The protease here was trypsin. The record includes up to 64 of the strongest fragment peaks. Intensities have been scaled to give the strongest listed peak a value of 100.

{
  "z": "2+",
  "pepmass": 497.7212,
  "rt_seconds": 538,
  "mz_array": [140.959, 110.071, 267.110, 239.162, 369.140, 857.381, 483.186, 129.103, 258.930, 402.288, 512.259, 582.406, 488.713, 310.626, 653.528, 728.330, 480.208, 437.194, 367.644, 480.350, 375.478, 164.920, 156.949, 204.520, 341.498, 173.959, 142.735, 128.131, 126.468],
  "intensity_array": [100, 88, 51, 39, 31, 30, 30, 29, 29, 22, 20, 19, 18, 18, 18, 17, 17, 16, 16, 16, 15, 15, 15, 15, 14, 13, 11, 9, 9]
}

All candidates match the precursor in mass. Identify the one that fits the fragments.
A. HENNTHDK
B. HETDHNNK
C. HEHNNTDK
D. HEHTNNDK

B
Matched b and y ions by option: 3 for A, 7 for B, 3 for C and 3 for D.

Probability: 99%
Peaks accounted for: H immonium = 110.071; b2 = 267.110; y7 = 857.381; b4 = 483.186; y1-18 = 129.103; y4 = 512.259; p-18^2 = 488.713; b5^2 = 310.626; y6 = 728.330; b6^2 = 367.644